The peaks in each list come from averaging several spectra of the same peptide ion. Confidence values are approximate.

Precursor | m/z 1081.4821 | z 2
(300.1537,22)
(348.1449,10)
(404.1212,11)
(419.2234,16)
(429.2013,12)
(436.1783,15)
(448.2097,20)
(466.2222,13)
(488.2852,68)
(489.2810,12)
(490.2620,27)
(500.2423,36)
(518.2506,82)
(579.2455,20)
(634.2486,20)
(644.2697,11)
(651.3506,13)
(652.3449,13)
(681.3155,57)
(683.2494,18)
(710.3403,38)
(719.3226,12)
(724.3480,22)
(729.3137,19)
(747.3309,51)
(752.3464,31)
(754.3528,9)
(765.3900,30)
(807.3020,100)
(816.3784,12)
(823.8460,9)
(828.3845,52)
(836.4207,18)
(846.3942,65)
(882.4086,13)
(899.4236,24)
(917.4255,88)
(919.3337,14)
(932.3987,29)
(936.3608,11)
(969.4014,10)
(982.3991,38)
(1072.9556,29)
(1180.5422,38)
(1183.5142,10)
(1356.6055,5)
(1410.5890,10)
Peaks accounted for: 488.2852 -> y(4), 651.3506 -> y(5) +Y, 765.3900 -> y(6) +N, 836.4207 -> y(7) +A, 1180.5422 -> y(10) +PC[Carbamidomethyl]S, 1410.5890 -> y(12) +DD, 300.1537 -> b(3) +EAV, 518.2506 -> b(5) +FA, 681.3155 -> b(6) +Y, 752.3464 -> b(7) +A, 982.3991 -> b(9) +DD, 429.2013 -> b(4)-H2O, 500.2423 -> b(5)-H2O, 490.2620 -> a(5), 1072.9556 -> precursor-NH3++, 436.1783 -> internal SANY, 489.2810 -> y(4) isotope
Leading candidate: EAVFAYADDPC[Carbamidomethyl]SANYPLMK
Confidence: 99%
Modified residues: carbamidomethylation on C11 | Calculated mass: 2160.9496 Da | Intensity explained: 42% | Bonds covered: 9 of 18 | Residues whose order the peaks leave open: E1-V3, F4-A5, P10-S12, P16-K19

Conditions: Origin (species): Zea mays. The peptide ions were fragmented by CID.